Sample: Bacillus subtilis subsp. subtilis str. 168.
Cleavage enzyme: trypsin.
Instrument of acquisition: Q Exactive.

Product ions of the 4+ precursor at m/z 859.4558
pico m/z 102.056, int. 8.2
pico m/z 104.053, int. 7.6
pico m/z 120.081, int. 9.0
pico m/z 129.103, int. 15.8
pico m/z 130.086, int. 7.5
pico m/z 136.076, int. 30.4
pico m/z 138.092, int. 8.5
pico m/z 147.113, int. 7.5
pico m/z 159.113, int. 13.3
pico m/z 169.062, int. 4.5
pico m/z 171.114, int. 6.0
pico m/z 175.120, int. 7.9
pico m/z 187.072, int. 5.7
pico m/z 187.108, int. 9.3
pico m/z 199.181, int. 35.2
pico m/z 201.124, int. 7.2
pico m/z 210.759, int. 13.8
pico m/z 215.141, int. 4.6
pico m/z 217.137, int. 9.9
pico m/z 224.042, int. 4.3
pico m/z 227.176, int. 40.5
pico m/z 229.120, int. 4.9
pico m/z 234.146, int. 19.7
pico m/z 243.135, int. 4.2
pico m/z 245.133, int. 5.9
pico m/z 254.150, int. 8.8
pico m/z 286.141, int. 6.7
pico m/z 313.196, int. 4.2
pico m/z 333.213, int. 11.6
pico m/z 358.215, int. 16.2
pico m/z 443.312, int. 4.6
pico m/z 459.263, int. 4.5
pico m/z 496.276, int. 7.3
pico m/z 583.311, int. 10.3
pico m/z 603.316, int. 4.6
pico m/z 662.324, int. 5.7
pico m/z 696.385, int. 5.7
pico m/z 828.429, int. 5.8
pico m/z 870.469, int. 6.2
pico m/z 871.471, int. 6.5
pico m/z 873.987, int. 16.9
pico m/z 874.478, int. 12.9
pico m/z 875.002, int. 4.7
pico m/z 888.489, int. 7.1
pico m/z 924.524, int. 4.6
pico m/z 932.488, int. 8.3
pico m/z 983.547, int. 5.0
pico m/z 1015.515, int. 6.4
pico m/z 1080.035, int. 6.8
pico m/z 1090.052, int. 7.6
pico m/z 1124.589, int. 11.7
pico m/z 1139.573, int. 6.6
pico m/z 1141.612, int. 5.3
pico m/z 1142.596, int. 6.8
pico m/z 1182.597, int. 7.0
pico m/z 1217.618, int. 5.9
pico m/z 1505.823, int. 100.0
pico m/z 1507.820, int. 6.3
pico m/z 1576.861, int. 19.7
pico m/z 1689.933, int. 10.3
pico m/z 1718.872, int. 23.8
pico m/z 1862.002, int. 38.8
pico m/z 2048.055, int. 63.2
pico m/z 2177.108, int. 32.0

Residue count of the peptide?
34 residues long.

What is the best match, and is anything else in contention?
1. LLMLTTGGTIASVEGEN[+0.9840]GLAPGVKADELLSYVSK - 90%

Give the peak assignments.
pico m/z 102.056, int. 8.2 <imm E>
pico m/z 104.053, int. 7.6 <imm M>
pico m/z 120.081, int. 9.0 <unassigned>
pico m/z 129.103, int. 15.8 <y1-H2O>
pico m/z 130.086, int. 7.5 <y1-NH3>
pico m/z 136.076, int. 30.4 <imm Y>
pico m/z 138.092, int. 8.5 <unassigned>
pico m/z 147.113, int. 7.5 <y1>
pico m/z 159.113, int. 13.3 <SV-CO internal>
pico m/z 169.062, int. 4.5 <EG-H2O internal>
pico m/z 171.114, int. 6.0 <GL internal>
pico m/z 175.120, int. 7.9 <unassigned>
pico m/z 187.072, int. 5.7 <EG internal>
pico m/z 187.108, int. 9.3 <SV internal>
pico m/z 199.181, int. 35.2 <a2>
pico m/z 201.124, int. 7.2 <LS internal>
pico m/z 210.759, int. 13.8 <unassigned>
pico m/z 215.141, int. 4.6 <LT internal>
pico m/z 217.137, int. 9.9 <LM-CO internal>
pico m/z 224.042, int. 4.3 <unassigned>
pico m/z 227.176, int. 40.5 <b2>
pico m/z 229.120, int. 4.9 <VE internal>
pico m/z 234.146, int. 19.7 <y2>
pico m/z 243.135, int. 4.2 <EL internal>
pico m/z 245.133, int. 5.9 <LM internal>
pico m/z 254.150, int. 8.8 <PGV internal>
pico m/z 286.141, int. 6.7 <VEG internal>
pico m/z 313.196, int. 4.2 <unassigned>
pico m/z 333.213, int. 11.6 <y3>
pico m/z 358.215, int. 16.2 <b3>
pico m/z 443.312, int. 4.6 <unassigned>
pico m/z 459.263, int. 4.5 <LMLT internal>
pico m/z 496.276, int. 7.3 <y4>
pico m/z 583.311, int. 10.3 <y5>
pico m/z 603.316, int. 4.6 <unassigned>
pico m/z 662.324, int. 5.7 <unassigned>
pico m/z 696.385, int. 5.7 <y6>
pico m/z 828.429, int. 5.8 <unassigned>
pico m/z 870.469, int. 6.2 <b9-H2O>
pico m/z 871.471, int. 6.5 <b9-H2O isotope>
pico m/z 873.987, int. 16.9 <y17^2>
pico m/z 874.478, int. 12.9 <unassigned>
pico m/z 875.002, int. 4.7 <unassigned>
pico m/z 888.489, int. 7.1 <b9>
pico m/z 924.524, int. 4.6 <unassigned>
pico m/z 932.488, int. 8.3 <unassigned>
pico m/z 983.547, int. 5.0 <b10-H2O>
pico m/z 1015.515, int. 6.4 <y20-H2O^2>
pico m/z 1080.035, int. 6.8 <y21-H2O^2>
pico m/z 1090.052, int. 7.6 <unassigned>
pico m/z 1124.589, int. 11.7 <y10>
pico m/z 1139.573, int. 6.6 <unassigned>
pico m/z 1141.612, int. 5.3 <unassigned>
pico m/z 1142.596, int. 6.8 <unassigned>
pico m/z 1182.597, int. 7.0 <unassigned>
pico m/z 1217.618, int. 5.9 <y24^2>
pico m/z 1505.823, int. 100.0 <y14>
pico m/z 1507.820, int. 6.3 <unassigned>
pico m/z 1576.861, int. 19.7 <y15>
pico m/z 1689.933, int. 10.3 <y16>
pico m/z 1718.872, int. 23.8 <unassigned>
pico m/z 1862.002, int. 38.8 <y18>
pico m/z 2048.055, int. 63.2 <y20>
pico m/z 2177.108, int. 32.0 <y21>

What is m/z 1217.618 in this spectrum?
The peak at m/z 1217.618 is y24^2: the last 24 residues (ASVEGENGLAPGVKADELLSYVSK), charge 2+.

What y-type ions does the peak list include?
y1, y2, y3, y4, y5, y6, y10, y14, y15, y16, y17, y18, y20, y21 and y24.